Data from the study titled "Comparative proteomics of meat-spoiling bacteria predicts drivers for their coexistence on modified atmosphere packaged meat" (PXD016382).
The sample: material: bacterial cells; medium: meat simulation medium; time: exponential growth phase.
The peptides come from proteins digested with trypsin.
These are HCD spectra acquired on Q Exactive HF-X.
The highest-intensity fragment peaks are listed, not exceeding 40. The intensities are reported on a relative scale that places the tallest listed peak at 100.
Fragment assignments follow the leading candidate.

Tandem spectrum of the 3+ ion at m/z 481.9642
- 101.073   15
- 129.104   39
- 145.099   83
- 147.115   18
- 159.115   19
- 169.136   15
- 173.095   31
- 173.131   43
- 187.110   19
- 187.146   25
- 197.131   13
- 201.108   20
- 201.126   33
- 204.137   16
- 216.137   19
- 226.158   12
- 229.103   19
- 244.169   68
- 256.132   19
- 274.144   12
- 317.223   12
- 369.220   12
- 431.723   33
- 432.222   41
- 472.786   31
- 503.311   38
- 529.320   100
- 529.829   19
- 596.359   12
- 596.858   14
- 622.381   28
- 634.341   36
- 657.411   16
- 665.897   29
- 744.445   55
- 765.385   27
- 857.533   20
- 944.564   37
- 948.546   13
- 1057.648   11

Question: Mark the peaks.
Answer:
y5: 529.320
y6 +K: 657.411
y7 +S: 744.445
y8 +I: 857.533
y9 +S: 944.564
y9++: 472.786
y10 +L: 1057.648
y12++ +SV: 622.381
y13++ +S: 665.897
b2 +LS: 201.126
b4-H2O: 369.220
a2: 173.131
internal SSV-H2O: 256.132
internal SSV: 274.144

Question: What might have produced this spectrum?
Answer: LSSVLSISKPAVSR
Confidence: high

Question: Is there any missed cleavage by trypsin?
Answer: No missed cleavages.

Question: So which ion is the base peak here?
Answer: What appears at m/z 529.320 is y5, namely the last 5 residues (PAVSR), charge 1+.

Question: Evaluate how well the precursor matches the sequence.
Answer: The error is +17.4 ppm, given a calculated m/z of 481.9558.